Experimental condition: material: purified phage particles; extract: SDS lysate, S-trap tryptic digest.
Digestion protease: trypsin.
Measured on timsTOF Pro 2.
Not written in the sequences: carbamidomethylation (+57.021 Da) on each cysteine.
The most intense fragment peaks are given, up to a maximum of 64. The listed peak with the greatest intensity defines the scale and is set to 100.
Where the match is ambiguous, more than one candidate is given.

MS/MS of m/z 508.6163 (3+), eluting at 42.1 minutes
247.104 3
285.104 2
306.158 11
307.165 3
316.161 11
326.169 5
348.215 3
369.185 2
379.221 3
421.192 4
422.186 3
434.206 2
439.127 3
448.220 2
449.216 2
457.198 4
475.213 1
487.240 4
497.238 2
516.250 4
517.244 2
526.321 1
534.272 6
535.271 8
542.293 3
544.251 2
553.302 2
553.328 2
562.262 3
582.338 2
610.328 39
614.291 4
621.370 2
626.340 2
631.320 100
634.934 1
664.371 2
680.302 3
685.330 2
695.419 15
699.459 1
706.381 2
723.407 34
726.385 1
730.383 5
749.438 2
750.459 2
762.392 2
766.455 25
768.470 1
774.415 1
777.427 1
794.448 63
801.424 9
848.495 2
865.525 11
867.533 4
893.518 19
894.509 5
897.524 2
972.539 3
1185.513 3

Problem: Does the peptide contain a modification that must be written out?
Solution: No, nothing to report.

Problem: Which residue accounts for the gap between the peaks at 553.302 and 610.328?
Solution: A gap of 57.026 fits glycine (G), residue mass 57.021.

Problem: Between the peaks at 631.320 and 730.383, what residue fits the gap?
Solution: The match is valine (V): gap 99.063, residue mass 99.068.

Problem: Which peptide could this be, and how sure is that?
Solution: RPDAIGLAVPLDMR
Confidence: very strong, 99%

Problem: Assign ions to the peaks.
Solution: y2 306.158; y5-18^2 307.165; y5^2 316.161; int. PLD 326.169; b3 369.185; y3 421.192; y4-18 516.250; y4-17 517.244; y4 534.272; b5 553.302; b6 610.328; y5-17 614.291; y5 631.320; a7 695.419; b7-17 706.381; b7 723.407; y6 730.383; a8 766.455; b8-17 777.427; b8 794.448; y7 801.424; a9 865.525; b9 893.518; b10-18 972.539

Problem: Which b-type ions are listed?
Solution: b3, b5, b6, b7, b8 and b9.

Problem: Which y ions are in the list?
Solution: y2, y3, y4, y5, y6 and y7.

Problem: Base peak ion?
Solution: mz=631.320; ion=y5; description=the last 5 residues (PLDMR), charge 1+

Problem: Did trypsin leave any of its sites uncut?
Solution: No missed cleavages.